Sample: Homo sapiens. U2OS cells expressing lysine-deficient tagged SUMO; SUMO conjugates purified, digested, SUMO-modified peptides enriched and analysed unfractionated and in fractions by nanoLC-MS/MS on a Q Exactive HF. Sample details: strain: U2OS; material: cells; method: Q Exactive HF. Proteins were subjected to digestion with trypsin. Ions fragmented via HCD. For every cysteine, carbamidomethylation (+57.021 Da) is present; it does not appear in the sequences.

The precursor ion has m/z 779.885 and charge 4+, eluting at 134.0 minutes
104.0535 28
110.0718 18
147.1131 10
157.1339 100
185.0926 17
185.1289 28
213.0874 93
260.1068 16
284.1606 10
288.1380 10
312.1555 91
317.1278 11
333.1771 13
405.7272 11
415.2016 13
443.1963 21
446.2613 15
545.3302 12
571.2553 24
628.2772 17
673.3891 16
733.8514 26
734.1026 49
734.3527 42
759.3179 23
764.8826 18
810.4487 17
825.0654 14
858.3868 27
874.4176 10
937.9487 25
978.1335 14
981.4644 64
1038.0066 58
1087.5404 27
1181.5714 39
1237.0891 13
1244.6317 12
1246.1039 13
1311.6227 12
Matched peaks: y1 +K at 147.1131 | y3 +GE at 333.1771 | y4 +L at 446.2613 | y5 +V at 545.3302 | y6 +Q at 673.3891 | y7 +H at 810.4487 | y7++ at 405.7272 | y11 at 1244.6317 | y13++ +HF at 764.8826 | y16++ +SMQ at 937.9487 | y17++ +S at 981.4644 | y18++ +L at 1038.0066 | y19++ +V at 1087.5404 | y21++ +GM at 1181.5714 | y23+++ +MQ at 874.4176 | y26+++ +PDV at 978.1335 | y26++++ at 733.8514 | b2 +AL at 185.1289 | y22-NH3++ at 1237.0891 | a2 at 157.1339 | int(PD-CO) at 185.0926 | int(PD) at 213.0874 | int(MQ) at 260.1068 | int(GMV) at 288.1380 | int(PDV) at 312.1555 | int(MQG) at 317.1278 | int(PDVM) at 443.1963 | int(PDVMQ) at 571.2553 | int(PDVMQG) at 628.2772 | Imm-M at 104.0535 | Imm-H at 110.0718 | y26++++ isotope at 734.1026 | y26++++ 2nd isotope at 734.3527
Match: ALPDVMQGMVLSSMQHFSEAFHQVLGEK (99%)
Modified residues: none | Monoisotopic mass: 3115.4929 Da | Backbone bonds with an ion: 15 of 27 | Stretches of unproven order: A1-L2, P3-V5, M6-Q7, G8-M9, S13-Q15, H16-F17, S18-F21, G26-E27